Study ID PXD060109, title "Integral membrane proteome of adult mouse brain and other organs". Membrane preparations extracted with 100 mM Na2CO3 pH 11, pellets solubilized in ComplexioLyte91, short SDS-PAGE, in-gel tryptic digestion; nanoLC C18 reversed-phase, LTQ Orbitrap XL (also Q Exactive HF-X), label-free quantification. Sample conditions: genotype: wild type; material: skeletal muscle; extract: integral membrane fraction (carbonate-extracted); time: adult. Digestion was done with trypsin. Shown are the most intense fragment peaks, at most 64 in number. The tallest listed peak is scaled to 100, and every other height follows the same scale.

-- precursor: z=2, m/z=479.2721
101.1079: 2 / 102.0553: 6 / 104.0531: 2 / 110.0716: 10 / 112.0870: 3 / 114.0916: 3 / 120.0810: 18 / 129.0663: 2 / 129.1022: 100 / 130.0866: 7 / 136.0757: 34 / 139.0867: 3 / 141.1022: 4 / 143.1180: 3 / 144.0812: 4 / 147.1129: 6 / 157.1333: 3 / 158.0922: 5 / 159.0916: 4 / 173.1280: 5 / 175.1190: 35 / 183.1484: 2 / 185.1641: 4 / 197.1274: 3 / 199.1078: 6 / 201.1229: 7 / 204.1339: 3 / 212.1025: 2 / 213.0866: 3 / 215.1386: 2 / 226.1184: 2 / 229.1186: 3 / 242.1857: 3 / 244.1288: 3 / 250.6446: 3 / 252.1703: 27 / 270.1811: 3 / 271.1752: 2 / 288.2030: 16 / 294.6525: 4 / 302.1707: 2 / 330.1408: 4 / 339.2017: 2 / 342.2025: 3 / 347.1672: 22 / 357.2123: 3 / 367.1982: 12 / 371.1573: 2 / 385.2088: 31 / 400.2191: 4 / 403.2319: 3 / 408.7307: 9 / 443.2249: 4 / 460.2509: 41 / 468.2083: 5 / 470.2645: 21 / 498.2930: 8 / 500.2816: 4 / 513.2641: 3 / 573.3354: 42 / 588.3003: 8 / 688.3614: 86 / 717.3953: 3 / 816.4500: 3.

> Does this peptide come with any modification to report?
Yes. Modification list: formylation on the N-terminus.

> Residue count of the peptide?
It has 8 residues.

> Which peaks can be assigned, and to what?
K immonium at 101.1079, R-NH3 immonium at 112.0870, a1 at 114.0916, y1-NH3 at 158.0922, y1 at 175.1190, DI-CO internal at 201.1229, DI internal at 229.1186, a2 at 242.1857, KD internal at 244.1288, b2-H2O at 252.1703, b2 at 270.1811, y3-NH3 at 330.1408, DIL internal at 342.2025, y3 at 347.1672, a3 at 357.2123, b3-H2O at 367.1982, b3 at 385.2088, y7-NH3^2 at 400.2191, y7^2 at 408.7307, y4-NH3 at 443.2249, y4 at 460.2509, p-H2O^2 at 470.2645, b4 at 498.2930, y5 at 573.3354, y6 at 688.3614, y7 at 816.4500

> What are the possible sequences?
[Formyl]-IKDILGDR (prob. 0.90)

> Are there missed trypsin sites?
n = 1; after K2.